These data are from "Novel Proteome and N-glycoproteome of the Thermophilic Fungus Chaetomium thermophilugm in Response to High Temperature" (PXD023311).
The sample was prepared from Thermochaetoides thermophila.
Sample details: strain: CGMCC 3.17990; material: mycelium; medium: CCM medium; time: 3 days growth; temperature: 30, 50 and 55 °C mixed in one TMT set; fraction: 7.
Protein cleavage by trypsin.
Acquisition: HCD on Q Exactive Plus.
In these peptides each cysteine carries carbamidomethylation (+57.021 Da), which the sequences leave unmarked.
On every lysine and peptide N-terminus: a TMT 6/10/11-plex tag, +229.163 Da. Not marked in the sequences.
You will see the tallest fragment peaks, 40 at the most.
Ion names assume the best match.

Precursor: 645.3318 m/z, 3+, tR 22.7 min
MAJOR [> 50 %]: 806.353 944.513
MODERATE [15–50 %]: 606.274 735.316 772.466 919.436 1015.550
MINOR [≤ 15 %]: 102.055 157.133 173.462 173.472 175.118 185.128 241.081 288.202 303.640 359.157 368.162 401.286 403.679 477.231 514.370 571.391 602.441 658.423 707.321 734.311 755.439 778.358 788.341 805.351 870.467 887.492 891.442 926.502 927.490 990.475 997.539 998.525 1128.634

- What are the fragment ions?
  y1 = 175.118; y2 = 288.202; y3 = 401.286; y4 = 514.370; y5 = 571.391; y6 = 658.423; y7 = 772.466; y8 = 887.492; y9 = 944.513; y10 = 1015.550; y11 = 1128.634; b2 = 477.231; b3 = 606.274; b4 = 735.316; b5 = 806.353; b6 = 919.436; b7 = 990.475; y7-NH3 = 755.439; y8-NH3 = 870.467; y9-H2O = 926.502; y9-NH3 = 927.490; y10-H2O = 997.539; y10-NH3 = 998.525; b5-H2O = 788.341; a4 = 707.321; a5 = 778.358; a6 = 891.442; internal AI-CO = 157.133; internal AI = 185.128; imm. E = 102.055

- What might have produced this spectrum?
  SCEEAIAGDNSGLLLR
How sure: secure, 99%

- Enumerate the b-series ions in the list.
  b2, b3, b4, b5, b6 and b7.